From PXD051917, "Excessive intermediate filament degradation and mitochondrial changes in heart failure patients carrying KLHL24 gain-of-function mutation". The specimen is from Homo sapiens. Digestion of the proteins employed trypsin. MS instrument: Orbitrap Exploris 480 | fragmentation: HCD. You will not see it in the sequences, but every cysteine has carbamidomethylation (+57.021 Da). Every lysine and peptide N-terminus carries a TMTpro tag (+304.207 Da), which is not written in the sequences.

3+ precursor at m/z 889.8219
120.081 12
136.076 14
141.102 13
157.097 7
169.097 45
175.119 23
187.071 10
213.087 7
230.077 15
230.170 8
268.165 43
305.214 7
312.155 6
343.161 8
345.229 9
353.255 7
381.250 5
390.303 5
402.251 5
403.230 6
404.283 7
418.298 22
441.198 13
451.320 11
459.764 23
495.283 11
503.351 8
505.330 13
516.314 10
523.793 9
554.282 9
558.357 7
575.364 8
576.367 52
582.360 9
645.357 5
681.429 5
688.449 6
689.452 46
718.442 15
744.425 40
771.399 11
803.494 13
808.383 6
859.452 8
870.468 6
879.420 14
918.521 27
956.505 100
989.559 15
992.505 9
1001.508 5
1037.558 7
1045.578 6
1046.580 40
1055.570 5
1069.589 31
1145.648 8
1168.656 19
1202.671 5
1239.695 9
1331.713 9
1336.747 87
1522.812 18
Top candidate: ISAINDAGVGEPAVIPDVEIVER (99%)
Modifications: only the fixed ones
Theoretical neutral mass: 2666.4452 Da
Intensity explained: 77%
Protein's organism: Homo sapiens
Stretches of unproven order: V21-E22
Labelled peaks: 956.505 y8 | 1336.747 y12 | 576.367 b3 | 689.452 b4 | 169.097 internal-PA | 268.165 internal-PAV | 1046.580 b8 | 744.425 y6 | 1069.589 y9 | 918.521 b6 | 175.119 y1 | 418.298 b1 | 1168.656 y10 | 1522.812 y14 | 989.559 b7 | 230.077 internal-ND | 141.102 internal-PA-CO | 441.198 internal-PDVE | 505.330 b2 | 803.494 b5 | 516.314 y4 | 187.071 internal-DA | 554.282 internal-PDVEI | 1239.695 y11 | 1331.713 b11 | 343.161 internal-IND | 859.452 y7 | 1145.648 b9 | 213.087 internal-PD | 558.357 b3-H2O | 305.214 intact tag | 157.097 internal-GV | 403.230 y3 | 312.155 internal-PDV | 381.250 internal-PAVI | 390.303 a1 | 1202.671 b10 | 645.357 y5